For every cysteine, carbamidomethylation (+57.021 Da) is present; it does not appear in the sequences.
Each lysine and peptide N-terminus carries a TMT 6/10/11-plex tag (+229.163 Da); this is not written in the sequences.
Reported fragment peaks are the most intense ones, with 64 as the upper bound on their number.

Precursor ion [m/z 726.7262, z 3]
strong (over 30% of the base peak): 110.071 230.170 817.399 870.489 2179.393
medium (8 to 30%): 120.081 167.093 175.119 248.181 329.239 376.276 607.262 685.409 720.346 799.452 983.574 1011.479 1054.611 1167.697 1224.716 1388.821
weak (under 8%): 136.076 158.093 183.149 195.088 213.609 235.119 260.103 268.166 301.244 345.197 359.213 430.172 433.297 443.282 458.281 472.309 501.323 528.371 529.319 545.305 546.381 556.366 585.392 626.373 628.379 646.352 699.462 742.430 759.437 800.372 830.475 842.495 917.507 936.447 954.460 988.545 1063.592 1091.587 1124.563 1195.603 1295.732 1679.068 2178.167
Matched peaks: 175.119 -> y1+ +R | 607.262 -> y6+ | 720.346 -> y7+ +L | 817.399 -> y8+ +P | 954.460 -> y9+ +H | 1011.479 -> y10+ +G | 1124.563 -> y11+ +L | 1195.603 -> y12+ +A | 329.239 -> b1+ +V | 443.282 -> b2+ +N | 556.366 -> b3+ +I | 685.409 -> b4+ +E | 742.430 -> b5+ +G | 799.452 -> b6+ +G | 870.489 -> b7+ +A | 983.574 -> b8+ +I | 1054.611 -> b9+ +A | 1167.697 -> b10+ +L | 1224.716 -> b11+ +G | 158.093 -> y1-NH3+ | 800.372 -> y8-NH3+ | 936.447 -> y9-H2O+ | 301.244 -> a1+ | 528.371 -> a3+ | 842.495 -> a7+ | 2178.167 -> precursor+ | 167.093 -> int(GH-CO) | 195.088 -> int(GH) | 235.119 -> int(HP) | 268.166 -> int(PLG) | 110.071 -> imm(H) | 230.170 -> intact tag
Putative IDs:
1. VNIEGGAIALGHPLGASGCR [high, 99%]
PTMs: only the fixed ones
Theoretical neutral mass: 2177.1578 Da
Bonds covered: 15 of 19
Source protein: Acetyl-CoA acetyltransferase, cytosolic (ACAT2, Q9BWD1)
Residues: 342-361
Measured neutral mass: 2177.157 Da
Order not fixed by the main ion series: G15-C19

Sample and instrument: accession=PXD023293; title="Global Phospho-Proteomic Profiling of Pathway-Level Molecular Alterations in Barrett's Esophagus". This sample is of Homo sapiens origin. Digestion of the proteins employed trypsin. Spectrometer: Q Exactive HF-X. Note that fragments of known charge are reported as if singly charged.